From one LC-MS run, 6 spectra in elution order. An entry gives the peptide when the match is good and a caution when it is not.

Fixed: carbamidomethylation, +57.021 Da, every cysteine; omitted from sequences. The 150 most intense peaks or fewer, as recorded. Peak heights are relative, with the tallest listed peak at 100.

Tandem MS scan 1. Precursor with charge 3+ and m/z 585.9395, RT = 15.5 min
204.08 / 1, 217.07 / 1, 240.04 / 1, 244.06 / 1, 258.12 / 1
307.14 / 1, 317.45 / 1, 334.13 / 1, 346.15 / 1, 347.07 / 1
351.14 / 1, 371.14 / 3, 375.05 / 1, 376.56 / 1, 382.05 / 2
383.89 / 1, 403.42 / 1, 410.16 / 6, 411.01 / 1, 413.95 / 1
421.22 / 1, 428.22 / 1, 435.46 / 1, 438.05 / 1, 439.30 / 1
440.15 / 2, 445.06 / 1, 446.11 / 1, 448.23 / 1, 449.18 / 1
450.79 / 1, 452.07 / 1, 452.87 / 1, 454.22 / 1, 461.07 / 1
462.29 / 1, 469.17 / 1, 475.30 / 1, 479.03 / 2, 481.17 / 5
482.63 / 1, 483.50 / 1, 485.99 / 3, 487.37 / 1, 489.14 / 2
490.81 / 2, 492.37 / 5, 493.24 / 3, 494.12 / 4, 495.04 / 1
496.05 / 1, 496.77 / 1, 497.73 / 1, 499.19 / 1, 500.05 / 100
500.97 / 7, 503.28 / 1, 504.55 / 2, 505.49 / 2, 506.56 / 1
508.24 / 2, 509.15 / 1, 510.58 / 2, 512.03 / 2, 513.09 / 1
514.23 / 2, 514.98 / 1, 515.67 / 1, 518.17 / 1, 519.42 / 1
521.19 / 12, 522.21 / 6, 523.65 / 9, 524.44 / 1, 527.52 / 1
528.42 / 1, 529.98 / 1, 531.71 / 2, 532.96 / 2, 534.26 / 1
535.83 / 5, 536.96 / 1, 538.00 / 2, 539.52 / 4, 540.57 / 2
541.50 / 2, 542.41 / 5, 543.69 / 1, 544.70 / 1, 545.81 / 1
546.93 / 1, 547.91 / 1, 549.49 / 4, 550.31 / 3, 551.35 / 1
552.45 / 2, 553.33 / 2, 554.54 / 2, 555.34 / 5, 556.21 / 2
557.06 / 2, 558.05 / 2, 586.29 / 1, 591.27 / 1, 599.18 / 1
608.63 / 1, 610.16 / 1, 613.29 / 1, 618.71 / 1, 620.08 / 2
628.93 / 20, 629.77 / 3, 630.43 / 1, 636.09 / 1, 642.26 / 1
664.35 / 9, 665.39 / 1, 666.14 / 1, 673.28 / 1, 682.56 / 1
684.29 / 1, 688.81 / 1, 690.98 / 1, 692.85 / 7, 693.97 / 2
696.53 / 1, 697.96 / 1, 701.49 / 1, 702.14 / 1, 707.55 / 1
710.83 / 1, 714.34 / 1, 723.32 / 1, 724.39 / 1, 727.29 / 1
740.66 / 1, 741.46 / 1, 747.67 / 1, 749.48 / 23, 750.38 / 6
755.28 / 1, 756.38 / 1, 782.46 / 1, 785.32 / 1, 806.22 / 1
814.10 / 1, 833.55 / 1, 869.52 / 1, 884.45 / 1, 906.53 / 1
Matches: no confident match

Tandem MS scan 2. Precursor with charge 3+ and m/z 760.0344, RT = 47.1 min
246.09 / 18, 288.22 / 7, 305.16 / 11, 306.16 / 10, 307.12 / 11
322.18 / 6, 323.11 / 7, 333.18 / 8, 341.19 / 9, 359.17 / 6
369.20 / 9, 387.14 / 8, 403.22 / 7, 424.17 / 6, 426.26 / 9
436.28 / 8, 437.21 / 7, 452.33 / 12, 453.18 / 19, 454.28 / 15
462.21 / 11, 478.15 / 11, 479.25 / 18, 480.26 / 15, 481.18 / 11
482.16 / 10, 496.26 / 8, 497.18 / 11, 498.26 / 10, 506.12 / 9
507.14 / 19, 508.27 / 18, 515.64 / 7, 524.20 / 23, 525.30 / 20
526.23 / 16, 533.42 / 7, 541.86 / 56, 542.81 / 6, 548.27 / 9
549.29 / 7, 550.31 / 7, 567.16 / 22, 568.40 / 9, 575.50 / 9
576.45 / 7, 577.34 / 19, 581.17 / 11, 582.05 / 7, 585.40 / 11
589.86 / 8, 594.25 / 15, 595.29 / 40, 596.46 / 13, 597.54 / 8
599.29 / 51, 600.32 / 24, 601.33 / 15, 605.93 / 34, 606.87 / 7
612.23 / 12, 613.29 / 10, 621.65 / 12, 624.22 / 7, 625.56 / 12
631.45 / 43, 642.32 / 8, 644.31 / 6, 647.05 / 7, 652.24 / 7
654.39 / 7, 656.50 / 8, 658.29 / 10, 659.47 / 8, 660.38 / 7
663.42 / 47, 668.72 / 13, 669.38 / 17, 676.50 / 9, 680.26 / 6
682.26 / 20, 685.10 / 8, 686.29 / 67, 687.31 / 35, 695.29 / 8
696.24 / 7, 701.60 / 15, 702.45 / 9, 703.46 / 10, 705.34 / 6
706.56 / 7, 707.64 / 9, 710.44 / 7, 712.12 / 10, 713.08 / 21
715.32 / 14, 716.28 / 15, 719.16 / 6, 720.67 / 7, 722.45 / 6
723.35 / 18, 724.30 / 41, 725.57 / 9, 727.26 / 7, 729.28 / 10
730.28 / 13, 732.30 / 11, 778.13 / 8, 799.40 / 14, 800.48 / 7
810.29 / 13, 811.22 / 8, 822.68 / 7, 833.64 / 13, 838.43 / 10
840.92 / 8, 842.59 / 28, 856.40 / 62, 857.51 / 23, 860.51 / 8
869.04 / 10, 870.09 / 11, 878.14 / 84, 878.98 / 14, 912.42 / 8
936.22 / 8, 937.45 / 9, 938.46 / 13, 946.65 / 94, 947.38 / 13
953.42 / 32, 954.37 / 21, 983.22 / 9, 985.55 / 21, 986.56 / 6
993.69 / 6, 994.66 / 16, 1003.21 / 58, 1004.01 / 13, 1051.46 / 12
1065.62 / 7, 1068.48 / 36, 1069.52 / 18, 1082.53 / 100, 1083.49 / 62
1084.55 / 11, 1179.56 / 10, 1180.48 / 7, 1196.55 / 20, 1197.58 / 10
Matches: {"CIIHAENDDKPEGLSPNVNR": "high, 99%"}
Calculated monoisotopic mass: 2277.0808 Da
Peak assignments: y_5+ at 599.29; y_6+ at 686.29; y_7+ at 799.40; y_8+ at 856.40; y_9+ at 985.55; y_10+ at 1082.53; y_10++ at 541.86; y_11++ at 605.93; y_12++ at 663.42; y_14++ at 778.13; y_15++ at 842.59; y_16++ at 878.14; y_17++ at 946.65; y_17+++ at 631.45; y_18++ at 1003.21; b_3+ at 387.14; b_4+ at 524.20; b_5+ at 595.29; b_6+ at 724.30; b_8+ at 953.42; b_9+ at 1068.48; b_10+ at 1196.55; b_3-H2O+ at 369.20; a_2+ at 246.09; a_3+ at 359.17; a_4+ at 496.26; b_7+ or y_8-H2O+ at 838.43; b_5+ 13C at 596.46; y_5+ 13C at 600.32; y_6+ 13C at 687.31; y_7+ 13C at 800.48; y_8+ 13C at 857.51; b_8+ 13C at 954.37; y_9+ 13C at 986.56; b_9+ 13C at 1069.52; y_10+ 13C at 1083.49; b_10+ 13C at 1197.58

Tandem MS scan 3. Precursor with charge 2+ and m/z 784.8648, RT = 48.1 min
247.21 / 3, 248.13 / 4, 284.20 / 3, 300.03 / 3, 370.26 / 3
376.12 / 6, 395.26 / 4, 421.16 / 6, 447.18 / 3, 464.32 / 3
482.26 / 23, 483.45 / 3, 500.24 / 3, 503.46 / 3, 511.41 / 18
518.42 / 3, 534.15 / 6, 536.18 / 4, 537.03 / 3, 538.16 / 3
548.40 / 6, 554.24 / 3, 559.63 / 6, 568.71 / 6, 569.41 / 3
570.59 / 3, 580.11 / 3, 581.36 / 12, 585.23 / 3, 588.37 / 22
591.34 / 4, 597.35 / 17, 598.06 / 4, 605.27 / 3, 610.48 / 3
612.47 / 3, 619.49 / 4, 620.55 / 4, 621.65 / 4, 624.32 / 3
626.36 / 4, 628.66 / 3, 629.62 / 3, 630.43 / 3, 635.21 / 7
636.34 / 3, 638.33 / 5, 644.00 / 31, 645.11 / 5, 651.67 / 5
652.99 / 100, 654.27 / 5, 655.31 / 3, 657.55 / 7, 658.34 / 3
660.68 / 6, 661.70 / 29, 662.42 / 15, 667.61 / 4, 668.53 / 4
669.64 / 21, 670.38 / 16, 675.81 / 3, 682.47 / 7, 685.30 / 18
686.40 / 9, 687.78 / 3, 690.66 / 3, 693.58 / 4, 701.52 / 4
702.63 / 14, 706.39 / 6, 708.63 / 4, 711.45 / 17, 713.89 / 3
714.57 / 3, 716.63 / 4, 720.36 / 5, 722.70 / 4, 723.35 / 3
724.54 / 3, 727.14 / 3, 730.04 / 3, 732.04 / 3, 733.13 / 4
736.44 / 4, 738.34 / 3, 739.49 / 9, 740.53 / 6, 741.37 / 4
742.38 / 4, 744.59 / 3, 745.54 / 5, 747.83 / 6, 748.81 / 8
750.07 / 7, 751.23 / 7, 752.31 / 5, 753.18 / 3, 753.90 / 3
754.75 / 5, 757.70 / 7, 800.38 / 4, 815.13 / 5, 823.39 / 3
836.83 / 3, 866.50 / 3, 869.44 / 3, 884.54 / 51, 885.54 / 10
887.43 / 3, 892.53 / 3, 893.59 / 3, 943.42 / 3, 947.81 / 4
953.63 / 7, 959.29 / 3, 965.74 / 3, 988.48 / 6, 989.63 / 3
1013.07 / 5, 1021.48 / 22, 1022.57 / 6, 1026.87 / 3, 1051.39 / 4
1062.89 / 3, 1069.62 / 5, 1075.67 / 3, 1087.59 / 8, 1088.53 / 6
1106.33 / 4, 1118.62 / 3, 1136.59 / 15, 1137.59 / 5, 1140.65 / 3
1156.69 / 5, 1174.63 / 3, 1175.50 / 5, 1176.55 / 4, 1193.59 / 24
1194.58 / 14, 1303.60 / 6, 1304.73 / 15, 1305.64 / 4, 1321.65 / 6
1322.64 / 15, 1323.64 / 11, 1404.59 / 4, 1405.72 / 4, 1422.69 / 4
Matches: {"FVEGN[Deamidated]HDSTVSFTK": "high, 98%"}
Calculated monoisotopic mass: 1567.7155 Da
Peak assignments: y_2+ at 248.13; y_3+ at 395.26; y_4+ at 482.26; y_5+ at 581.36; y_6+ at 682.47; y_8+ at 884.54; y_9+ at 1021.48; y_9++ at 511.41; y_10+ at 1136.59; y_11+ at 1193.59; y_11++ at 597.35; y_12+ at 1322.64; y_13++ at 711.45; b_2+ at 247.21; b_6+ at 685.30; b_7+ at 800.38; b_8+ at 887.43; b_9+ at 988.48; b_10+ at 1087.59; b_11+ at 1174.63; b_12+ at 1321.65; b_13+ at 1422.69; y_4-H2O+ at 464.32; y_8-H2O+ at 866.50; y_12-H2O++ at 652.99; b_8-H2O+ at 869.44; b_12-H2O+ at 1303.60; y_12++ or b_12++ at 661.70; y_4+ 13C at 483.45; b_6+ 13C at 686.40; y_8+ 13C at 885.54; b_9+ 13C at 989.63; y_9+ 13C at 1022.57; b_10+ 13C at 1088.53; y_10+ 13C at 1137.59; y_11+ 13C at 1194.58; y_12+ 13C at 1323.64

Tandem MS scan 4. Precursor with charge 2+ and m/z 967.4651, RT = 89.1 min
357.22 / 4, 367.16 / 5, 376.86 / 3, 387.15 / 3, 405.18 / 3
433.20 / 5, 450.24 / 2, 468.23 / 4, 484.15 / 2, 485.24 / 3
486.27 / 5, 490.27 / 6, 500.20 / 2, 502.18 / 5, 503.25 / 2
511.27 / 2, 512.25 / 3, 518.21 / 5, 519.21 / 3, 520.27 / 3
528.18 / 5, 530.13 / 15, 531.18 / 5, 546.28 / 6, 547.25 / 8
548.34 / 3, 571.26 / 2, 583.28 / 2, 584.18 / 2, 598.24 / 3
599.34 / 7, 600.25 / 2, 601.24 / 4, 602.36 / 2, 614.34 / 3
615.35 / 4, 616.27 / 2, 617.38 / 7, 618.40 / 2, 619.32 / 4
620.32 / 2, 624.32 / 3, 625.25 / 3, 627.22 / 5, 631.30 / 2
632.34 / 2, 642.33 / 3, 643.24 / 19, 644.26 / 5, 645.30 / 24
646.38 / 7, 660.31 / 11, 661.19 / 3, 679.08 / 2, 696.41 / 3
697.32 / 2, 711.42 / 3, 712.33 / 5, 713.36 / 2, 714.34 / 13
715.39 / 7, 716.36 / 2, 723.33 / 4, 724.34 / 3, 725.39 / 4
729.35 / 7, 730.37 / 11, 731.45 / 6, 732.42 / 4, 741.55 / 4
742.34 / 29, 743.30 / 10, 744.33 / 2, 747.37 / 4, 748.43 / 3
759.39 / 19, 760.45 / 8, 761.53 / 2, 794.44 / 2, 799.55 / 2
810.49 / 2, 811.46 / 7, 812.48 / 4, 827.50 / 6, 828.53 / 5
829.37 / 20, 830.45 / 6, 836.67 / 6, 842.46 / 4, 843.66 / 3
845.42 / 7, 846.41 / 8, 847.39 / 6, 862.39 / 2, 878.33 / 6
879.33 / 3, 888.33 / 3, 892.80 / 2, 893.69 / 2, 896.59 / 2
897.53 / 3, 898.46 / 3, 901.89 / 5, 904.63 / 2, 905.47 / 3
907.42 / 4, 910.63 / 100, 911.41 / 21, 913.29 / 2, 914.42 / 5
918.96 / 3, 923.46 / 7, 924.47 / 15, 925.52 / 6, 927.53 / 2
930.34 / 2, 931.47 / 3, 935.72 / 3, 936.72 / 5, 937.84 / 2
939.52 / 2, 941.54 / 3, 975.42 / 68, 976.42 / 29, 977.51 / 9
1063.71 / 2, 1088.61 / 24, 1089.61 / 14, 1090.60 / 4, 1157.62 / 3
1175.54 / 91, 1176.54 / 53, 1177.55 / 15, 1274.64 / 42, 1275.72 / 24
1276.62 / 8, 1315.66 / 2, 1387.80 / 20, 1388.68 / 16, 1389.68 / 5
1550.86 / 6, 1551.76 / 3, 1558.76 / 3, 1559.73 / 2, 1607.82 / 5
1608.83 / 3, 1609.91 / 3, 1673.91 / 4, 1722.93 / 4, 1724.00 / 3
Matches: {"NPN[Deamidated]GYLVSIPMQELDDK": "fairly high, 95%"}
Calculated monoisotopic mass: 1932.9139 Da
Peak assignments: y_4+ at 490.27; y_5+ at 619.32; y_6+ at 747.37; y_7+ at 878.33; y_8+ at 975.42; y_9+ at 1088.61; y_10+ at 1175.54; y_11+ at 1274.64; y_12+ at 1387.80; y_13+ at 1550.86; y_14+ at 1607.82; y_16++ at 910.63; b_5+ at 547.25; b_6+ at 660.31; b_7+ at 759.39; b_8+ at 846.41; b_12+ at 1315.66; y_6-H2O+ at 729.35; y_6-NH3+ at 730.37; y_10-H2O+ at 1157.62; b_4-NH3+ at 367.16; b_5-NH3+ at 530.13; b_6-H2O+ at 642.33; b_6-NH3+ at 643.24; b_7-NH3+ at 742.34; b_8-NH3+ at 829.37; b_9-H2O+ at 941.54; b_5-NH3+ 13C at 531.18; b_5+ 13C at 548.34; y_5+ 13C at 620.32; b_6-NH3+ 13C at 644.26; b_6+ 13C at 661.19; b_7-NH3+ 13C at 743.30; b_7+ 13C at 760.45; b_8-NH3+ 13C at 830.45; y_7+ 13C at 879.33; y_8+ 13C at 976.42; y_9+ 13C at 1089.61; y_10+ 13C at 1176.54; y_11+ 13C at 1275.72; y_12+ 13C at 1388.68; y_13+ 13C at 1551.76; y_14+ 13C at 1608.83

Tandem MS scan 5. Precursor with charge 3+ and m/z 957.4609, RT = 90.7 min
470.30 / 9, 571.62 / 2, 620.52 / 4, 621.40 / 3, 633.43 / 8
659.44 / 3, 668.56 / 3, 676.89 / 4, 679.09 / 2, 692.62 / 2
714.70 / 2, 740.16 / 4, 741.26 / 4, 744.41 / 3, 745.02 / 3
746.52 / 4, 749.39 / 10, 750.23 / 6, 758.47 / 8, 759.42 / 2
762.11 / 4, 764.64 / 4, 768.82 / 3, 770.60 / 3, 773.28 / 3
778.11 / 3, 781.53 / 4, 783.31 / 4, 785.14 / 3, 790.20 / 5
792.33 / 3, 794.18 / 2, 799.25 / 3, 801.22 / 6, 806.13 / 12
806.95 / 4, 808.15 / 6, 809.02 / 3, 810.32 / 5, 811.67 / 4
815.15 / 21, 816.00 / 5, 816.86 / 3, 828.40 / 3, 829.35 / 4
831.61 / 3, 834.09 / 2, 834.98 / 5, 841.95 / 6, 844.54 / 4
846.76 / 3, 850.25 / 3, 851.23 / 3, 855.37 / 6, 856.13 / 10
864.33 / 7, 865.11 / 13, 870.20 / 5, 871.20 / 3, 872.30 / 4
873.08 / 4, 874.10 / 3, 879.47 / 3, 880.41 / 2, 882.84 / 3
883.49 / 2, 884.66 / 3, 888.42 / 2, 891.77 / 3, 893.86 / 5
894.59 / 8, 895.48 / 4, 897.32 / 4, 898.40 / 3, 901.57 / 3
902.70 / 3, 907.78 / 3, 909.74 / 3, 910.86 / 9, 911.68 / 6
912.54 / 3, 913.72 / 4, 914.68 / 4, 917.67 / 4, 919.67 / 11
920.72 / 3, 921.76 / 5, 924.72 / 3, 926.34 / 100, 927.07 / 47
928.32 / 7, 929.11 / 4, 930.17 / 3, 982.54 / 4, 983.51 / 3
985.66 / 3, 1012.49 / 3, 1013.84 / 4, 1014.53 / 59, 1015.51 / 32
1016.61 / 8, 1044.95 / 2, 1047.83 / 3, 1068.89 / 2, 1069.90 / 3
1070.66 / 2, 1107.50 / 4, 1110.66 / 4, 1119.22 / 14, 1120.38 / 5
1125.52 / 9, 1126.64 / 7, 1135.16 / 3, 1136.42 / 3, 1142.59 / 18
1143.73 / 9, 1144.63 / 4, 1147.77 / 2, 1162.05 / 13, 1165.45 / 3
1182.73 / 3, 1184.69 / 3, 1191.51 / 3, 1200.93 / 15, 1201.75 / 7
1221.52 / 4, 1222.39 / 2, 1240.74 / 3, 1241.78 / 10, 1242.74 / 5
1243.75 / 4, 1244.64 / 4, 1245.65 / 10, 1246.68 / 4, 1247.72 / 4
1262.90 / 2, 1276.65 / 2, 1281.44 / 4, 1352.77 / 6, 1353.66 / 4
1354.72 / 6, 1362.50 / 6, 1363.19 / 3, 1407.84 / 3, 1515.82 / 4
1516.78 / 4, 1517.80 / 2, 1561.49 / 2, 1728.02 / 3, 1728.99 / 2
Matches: {"SLGPHSCSAN[Deamidated]GLGLYLVQGPNLYCYK selected as M+1": "fairly high, 90%"}
Calculated monoisotopic mass: 2868.3575 Da
Peak assignments: y_3+ at 470.30; y_4+ at 633.43; y_5+ at 746.52; y_8+ at 1014.53; y_9+ at 1142.59; y_10+ at 1241.78; y_11+ at 1354.72; b_10+ at 1012.49; b_14+ at 1352.77; b_15+ at 1515.82; b_15++ at 758.47; b_16++ at 815.15; b_17+ at 1728.02; b_22++ at 1119.22; b_23++ at 1200.93; y_9-NH3+ at 1125.52; b_9-H2O+ at 879.47; b_15-H2O++ at 749.39; b_16-H2O++ at 806.13; b_18-H2O++ at 919.67; y_8+ 13C at 1015.51; y_9-NH3+ 13C at 1126.64; y_9+ 13C at 1143.73; y_10+ 13C at 1242.74; b_14+ 13C at 1353.66; b_15+ 13C at 1516.78; b_17+ 13C at 1728.99

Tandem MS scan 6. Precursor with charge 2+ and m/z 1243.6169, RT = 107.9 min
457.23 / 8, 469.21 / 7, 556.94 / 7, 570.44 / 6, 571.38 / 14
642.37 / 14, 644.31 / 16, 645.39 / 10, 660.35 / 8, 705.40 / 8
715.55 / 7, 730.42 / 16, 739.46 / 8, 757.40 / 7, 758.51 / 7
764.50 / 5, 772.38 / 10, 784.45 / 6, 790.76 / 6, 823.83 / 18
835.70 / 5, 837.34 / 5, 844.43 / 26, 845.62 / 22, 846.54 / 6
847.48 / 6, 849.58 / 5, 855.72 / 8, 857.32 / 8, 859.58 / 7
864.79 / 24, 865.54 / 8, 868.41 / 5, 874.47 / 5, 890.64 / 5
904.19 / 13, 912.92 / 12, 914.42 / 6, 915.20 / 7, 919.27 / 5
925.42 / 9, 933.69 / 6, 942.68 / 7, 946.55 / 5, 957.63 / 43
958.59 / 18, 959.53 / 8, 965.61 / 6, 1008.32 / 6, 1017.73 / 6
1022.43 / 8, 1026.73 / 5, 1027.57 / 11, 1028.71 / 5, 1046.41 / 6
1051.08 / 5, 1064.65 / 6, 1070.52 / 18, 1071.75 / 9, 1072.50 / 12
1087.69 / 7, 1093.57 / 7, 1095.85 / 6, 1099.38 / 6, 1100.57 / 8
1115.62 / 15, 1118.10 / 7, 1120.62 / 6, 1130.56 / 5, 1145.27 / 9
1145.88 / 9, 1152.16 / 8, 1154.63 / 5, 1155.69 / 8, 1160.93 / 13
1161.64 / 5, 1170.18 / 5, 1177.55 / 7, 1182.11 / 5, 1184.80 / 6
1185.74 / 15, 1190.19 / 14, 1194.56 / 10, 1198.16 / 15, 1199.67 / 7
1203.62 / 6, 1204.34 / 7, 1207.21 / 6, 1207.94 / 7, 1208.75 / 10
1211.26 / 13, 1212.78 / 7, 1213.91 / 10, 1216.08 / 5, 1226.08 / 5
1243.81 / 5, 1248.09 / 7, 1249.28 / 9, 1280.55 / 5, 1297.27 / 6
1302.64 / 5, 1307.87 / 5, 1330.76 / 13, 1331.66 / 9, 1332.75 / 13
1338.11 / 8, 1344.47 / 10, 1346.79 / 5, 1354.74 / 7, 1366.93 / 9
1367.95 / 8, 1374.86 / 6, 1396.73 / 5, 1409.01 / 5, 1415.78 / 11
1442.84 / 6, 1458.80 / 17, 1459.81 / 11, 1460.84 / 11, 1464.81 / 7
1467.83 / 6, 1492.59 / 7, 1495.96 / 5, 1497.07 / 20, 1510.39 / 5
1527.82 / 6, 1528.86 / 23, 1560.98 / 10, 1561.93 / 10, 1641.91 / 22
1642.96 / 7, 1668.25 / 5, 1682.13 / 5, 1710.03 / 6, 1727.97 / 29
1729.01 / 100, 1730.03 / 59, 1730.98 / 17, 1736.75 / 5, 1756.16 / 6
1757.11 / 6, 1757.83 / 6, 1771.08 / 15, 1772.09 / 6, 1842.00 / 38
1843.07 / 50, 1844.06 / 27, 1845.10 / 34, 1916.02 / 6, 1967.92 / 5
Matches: {"DALQDVDPATQ[Deamidated]M[Oxidation]LLLNCLYFK selected as M+1": "fairly high, 90%"}
Calculated monoisotopic mass: 2484.1917 Da
Peak assignments: y_3+ at 457.23; y_4+ at 570.44; y_5+ at 730.42; y_6+ at 844.43; y_7+ at 957.63; y_10+ at 1330.76; y_11+ at 1459.81; y_12+ at 1560.98; y_14+ at 1729.01; y_20++ at 1185.74; b_6+ at 642.37; b_7+ at 757.40; b_9+ at 925.42; b_11+ at 1155.69; b_12+ at 1302.64; b_13+ at 1415.78; b_14+ at 1528.86; b_15+ at 1641.91; b_17+ at 1916.02; y_11-NH3+ at 1442.84; b_7-H2O+ at 739.46; a_16+ at 1727.97; y_7+ 13C at 958.59; y_10+ 13C at 1331.66; y_11+ 13C at 1460.84; y_12+ 13C at 1561.93; b_15+ 13C at 1642.96; y_14+ 13C at 1730.03

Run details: Proteins were digested with trypsin. Setup: LTQ Orbitrap Velos, CID. Fragments were measured at unit resolution, so match them within 0.5 m/z.